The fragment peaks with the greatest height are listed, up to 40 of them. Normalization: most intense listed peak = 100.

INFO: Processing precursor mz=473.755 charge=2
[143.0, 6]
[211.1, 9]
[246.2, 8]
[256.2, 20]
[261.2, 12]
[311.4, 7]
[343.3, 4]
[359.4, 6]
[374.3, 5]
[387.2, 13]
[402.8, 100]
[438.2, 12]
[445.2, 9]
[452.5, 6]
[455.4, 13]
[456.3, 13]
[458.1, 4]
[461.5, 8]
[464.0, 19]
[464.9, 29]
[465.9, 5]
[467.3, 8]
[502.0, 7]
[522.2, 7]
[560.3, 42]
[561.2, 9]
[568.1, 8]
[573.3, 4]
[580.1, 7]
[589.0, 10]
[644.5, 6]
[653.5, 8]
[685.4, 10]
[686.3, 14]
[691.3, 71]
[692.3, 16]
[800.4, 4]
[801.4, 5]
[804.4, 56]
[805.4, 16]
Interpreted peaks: y(2) = 261.2 | y(3) = 374.3 | y(4) = 445.2 | y(5) = 560.3 | y(6) = 691.3 | y(7) = 804.4 | y(7)^2 = 402.8 | y(8)^2 = 438.2 | b(2) = 143.0 | b(3) = 256.2 | b(4) = 387.2 | b(6) = 573.3 | b(7) = 686.3 | b(8) = 800.4 | p-H2O^2 = 464.9 | y(5) 13C = 561.2 | y(6) 13C = 692.3 | y(7) 13C = 805.4
Best match: AALMDALNK, near certain, 99%
Mods: none
Elemental formula: C40H71N11O13S
Theoretical neutral mass: 945.4954 Da
Cleavages seen: 8 of 8
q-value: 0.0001
Observed mass: 945.495 Da
Order not shown by the fragments: none

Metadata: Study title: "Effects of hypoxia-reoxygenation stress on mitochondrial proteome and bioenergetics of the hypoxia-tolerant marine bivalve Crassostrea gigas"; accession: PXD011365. The analysed material came from Magallana gigas. Recorded for this sample: material: gill mitochondria; extract: phosphoprotein-enriched mitochondrial proteins. The digest was prepared with trypsin. MS2 resolution: low (0.5 m/z tolerance).